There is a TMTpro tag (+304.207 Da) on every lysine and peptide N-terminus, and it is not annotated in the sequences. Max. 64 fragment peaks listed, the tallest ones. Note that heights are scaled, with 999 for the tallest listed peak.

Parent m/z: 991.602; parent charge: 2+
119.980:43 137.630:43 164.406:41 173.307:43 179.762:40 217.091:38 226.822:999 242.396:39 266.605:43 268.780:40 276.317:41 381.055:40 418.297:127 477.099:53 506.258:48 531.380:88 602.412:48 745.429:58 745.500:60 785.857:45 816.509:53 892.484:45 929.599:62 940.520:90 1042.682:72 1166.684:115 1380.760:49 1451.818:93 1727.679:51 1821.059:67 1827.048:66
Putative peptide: LIAVDLLPGAIEVAQR [90%]
Elemental formula: C84[13C]7H157N21[15N]2O25
Explained intensity: 29%
Species: Bdellovibrio bacteriovorus
Stretches of unproven order: V4-D5, P8-R16
Peak assignments:
119.980 43 unassigned
137.630 43 unassigned
164.406 41 unassigned
173.307 43 unassigned
179.762 40 unassigned
217.091 38 unassigned
226.822 999 unassigned
242.396 39 unassigned
266.605 43 unassigned
268.780 40 unassigned
276.317 41 unassigned
381.055 40 unassigned
418.297 127 b1+
477.099 53 unassigned
506.258 48 unassigned
531.380 88 b2+
602.412 48 b3+
745.429 58 unassigned
745.500 60 unassigned
785.857 45 unassigned
816.509 53 b5+
892.484 45 unassigned
929.599 62 b6+
940.520 90 y9+
1042.682 72 b7+
1166.684 115 y11+
1380.760 49 y13+
1451.818 93 y14+
1727.679 51 unassigned
1821.059 67 unassigned
1827.048 66 unassigned

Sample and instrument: Organism of origin: Bdellovibrio bacteriovorus HD100. The sample: strain: HD100 and K-12 MG1655; material: cell pellet; genotype: wild type; medium: Ca/HEPES buffer. Protease: trypsin. The spectra were recorded on Orbitrap Fusion Lumos.